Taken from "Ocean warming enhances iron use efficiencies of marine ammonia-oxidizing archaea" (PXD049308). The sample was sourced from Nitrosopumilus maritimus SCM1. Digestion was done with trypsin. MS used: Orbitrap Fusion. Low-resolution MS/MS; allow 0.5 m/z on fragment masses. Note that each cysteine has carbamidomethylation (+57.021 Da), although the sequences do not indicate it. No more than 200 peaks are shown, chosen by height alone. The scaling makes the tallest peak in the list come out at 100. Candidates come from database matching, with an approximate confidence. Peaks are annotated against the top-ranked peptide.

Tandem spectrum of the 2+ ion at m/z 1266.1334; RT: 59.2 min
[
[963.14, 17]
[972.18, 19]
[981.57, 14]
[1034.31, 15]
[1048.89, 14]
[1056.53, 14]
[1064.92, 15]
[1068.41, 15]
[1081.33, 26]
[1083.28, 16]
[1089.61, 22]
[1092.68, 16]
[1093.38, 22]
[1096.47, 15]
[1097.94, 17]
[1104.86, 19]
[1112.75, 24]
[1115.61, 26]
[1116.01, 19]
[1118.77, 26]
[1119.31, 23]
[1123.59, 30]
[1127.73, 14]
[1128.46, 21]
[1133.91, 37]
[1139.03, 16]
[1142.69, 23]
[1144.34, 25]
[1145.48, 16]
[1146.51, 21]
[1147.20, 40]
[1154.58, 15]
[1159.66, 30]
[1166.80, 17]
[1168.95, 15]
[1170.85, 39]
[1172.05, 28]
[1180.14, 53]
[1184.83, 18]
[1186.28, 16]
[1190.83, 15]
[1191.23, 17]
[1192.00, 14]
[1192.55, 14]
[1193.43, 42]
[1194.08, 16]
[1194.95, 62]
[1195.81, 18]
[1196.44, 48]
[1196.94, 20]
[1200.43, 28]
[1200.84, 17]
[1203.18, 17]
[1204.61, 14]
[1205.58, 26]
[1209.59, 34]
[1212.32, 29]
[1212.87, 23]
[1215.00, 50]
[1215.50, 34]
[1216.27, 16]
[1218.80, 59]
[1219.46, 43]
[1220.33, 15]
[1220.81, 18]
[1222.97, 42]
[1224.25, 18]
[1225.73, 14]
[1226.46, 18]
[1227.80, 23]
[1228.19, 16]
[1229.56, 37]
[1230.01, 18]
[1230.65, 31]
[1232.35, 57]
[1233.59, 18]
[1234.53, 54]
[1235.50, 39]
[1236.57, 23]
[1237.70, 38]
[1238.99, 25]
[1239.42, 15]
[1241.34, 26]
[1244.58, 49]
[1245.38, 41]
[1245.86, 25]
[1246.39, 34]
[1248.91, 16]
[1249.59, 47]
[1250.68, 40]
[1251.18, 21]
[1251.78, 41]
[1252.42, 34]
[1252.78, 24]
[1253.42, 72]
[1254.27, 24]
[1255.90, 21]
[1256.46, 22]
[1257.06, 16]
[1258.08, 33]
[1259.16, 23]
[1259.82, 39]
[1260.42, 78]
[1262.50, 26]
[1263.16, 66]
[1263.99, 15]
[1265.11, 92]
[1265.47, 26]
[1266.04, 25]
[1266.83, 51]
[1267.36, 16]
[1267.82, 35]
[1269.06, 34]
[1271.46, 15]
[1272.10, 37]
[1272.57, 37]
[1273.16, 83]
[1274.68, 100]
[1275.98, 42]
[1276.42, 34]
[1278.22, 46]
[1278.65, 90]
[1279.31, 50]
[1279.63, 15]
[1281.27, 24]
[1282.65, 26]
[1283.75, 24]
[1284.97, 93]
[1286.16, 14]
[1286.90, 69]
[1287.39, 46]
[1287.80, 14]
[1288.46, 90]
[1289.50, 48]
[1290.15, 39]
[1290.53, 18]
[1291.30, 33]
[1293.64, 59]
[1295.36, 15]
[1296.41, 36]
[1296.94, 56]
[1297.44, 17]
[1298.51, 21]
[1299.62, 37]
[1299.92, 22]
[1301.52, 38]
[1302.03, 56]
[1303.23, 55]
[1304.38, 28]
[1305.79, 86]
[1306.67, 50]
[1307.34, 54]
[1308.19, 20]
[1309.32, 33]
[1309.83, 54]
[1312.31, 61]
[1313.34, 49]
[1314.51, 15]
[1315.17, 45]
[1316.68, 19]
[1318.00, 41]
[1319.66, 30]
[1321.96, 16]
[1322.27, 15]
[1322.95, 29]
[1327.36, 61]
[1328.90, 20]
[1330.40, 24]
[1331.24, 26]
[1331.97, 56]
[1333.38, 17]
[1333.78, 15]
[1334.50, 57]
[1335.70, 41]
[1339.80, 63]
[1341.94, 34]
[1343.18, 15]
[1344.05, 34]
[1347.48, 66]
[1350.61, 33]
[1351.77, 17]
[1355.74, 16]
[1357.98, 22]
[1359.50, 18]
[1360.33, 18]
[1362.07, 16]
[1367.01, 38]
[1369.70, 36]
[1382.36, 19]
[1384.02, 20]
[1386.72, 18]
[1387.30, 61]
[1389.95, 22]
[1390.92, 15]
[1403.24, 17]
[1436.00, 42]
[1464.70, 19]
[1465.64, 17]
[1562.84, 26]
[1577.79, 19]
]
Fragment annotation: 1089.61 [y10], 1218.80 [y11], 1333.78 [y12], 1464.70 [y13], 1577.79 [y14], 1465.64 [y13 M+1]
What it could be:
* ALVMDPDVLLMDEPFAALDAQTR (confidence 0.60)
Measured neutral mass: 2530.252 Da